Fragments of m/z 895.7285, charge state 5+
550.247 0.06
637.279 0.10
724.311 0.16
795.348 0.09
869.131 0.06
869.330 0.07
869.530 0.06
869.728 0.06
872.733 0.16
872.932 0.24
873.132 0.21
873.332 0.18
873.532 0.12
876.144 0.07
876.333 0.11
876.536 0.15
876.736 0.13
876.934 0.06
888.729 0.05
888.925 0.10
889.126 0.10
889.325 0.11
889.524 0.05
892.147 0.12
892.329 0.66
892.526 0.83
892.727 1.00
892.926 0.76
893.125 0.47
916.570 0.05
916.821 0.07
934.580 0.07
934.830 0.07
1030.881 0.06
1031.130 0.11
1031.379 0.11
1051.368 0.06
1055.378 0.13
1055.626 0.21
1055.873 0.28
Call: QKPFDEDDSEEEDDNNHHC(+57.02)DHNHEHSES(+79.97)GEASSSNDSK [very weak]; or QKPFDEDDSEEEDDNNHHC(+57.02)DHNHEHS(+79.97)ESGEASSSNDSK [very weak]; or QKPFDEDDS(+79.97)EEEDDNNHHC(+57.02)DHNHEHSESGEASSSNDSK [very weak]
These differ only in where the modification sits.
Neutral mass: 4473.606 Da
Annotation (top candidate): 550.247: y5, 637.279: y6, 724.311: y7, 795.348: y8, 876.144: p-H3PO4^5, 892.329: p-NH3^5, 892.526: p-NH3^5 13C, 892.727: p-NH3^5 13C2, 892.926: p-NH3^5 13C3

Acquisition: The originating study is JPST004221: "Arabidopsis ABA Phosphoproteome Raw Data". Organism(s): Arabidopsis thaliana. Protease: trypsin. Mass spectrometer: Q Exactive. Fragmentation method: HCD.